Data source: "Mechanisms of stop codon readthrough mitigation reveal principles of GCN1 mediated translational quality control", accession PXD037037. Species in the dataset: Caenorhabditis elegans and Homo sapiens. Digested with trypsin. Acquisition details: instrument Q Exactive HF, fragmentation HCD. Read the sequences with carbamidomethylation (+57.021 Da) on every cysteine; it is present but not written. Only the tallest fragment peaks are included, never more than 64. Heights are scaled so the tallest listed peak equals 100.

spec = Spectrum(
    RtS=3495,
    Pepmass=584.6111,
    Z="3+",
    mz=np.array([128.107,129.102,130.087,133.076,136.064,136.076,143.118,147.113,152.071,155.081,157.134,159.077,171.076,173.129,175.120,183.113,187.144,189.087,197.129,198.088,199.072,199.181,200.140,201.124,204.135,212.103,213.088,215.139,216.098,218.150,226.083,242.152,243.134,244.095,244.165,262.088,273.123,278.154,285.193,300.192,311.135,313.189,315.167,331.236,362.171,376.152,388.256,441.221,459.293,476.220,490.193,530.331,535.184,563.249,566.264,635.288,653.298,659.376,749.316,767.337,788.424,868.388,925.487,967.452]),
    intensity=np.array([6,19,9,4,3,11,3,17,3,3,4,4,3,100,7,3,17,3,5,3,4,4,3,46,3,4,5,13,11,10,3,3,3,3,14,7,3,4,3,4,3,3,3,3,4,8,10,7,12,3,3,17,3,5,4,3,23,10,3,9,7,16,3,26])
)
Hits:
1) TLM(+15.99)NSADTNEEAAGLAK (confident)
PTMs: oxidation on M3
Elemental formula: C70H118N20O30S
Intensity explained: 38%
Cleavages seen: 13 of 16
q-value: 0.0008
From protein: Endoplasmic reticulum transmembrane protein (4D656, G5EBI0)
Species: Caenorhabditis elegans
Observed mass: 1750.811 Da
Residues whose order the peaks leave open: T1-L2, A6-D7, T8-N9
Fragment assignments: 129.10: y1-H2O; 130.09: y1-NH3; 147.11: y1; 187.14: a2; 197.13: b2-H2O; 200.14: y2-H2O; 201.12: y2-NH3; 215.14: b2; 218.15: y2; 242.15: internal-AGL; 313.19: internal-AAGL; 331.24: y3; 362.17: b3; 388.26: y4; 459.29: y5; 476.22: b4; 530.33: y6; 563.25: b5; 659.38: y7; 749.32: b7; 788.42: y8
Probably co-isolated: TVVTNPDYMK [z=2] - 278.15: y2; 300.19: b3; 653.30: y5; 767.34: y6; 868.39: y7; 967.45: y8